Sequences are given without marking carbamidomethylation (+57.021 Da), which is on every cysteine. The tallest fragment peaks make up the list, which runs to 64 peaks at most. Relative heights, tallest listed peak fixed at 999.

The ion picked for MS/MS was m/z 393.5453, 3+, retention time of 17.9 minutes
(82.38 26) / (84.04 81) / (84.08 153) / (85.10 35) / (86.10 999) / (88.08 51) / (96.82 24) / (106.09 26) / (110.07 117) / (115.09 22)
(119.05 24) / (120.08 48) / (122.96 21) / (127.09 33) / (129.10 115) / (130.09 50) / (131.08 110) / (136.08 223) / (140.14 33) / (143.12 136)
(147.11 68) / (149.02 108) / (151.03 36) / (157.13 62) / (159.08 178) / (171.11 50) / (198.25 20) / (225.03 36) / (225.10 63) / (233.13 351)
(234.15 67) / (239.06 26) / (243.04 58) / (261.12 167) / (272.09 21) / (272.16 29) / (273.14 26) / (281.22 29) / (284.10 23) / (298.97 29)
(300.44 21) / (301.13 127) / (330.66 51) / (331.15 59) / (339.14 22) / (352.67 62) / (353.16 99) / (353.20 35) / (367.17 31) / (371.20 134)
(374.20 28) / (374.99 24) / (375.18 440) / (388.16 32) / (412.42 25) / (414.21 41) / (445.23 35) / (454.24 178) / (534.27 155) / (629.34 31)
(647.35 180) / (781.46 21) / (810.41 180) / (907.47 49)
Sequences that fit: {"TGLPYIYHSK": 0.99}
Share of listed intensity explained: 69%
Cleavages seen: 8 of 9
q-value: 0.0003
Peak annotations: imm(L/I) 86.10; internal PY-CO 233.13; imm(Y) 136.08; y5 647.35; y6 810.41; b2 159.08; y7++ 454.24; internal PY 261.12; y4 534.27; imm(K-NH3) 84.08; internal GL-CO 143.12; y3 371.20; internal YH 301.13; imm(H) 110.07; y1-H2O 129.10; a2 131.08; y1 147.11; y2 234.15; internal HS 225.10; y1-NH3 130.09; internal GL 171.11; y7 907.47; y7-H2O++ 445.23; internal YHS 388.16; y5-H2O 629.34; b3 272.16; internal LPY 374.20; internal YH-CO 273.14

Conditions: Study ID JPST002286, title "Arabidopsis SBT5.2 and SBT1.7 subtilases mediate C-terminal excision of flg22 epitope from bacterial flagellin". Sample details: organism: Arabidopsis thaliana; strain: Columbia; material: native 2D gel piece of submerged culture medium; genotype: wild type; medium: B5 liquid medium with 1% sucrose; extract: in-gel Lys-C/trypsin digest. Digestion: trypsin. Peptides were fragmented with HCD and the spectra were recorded on Q Exactive.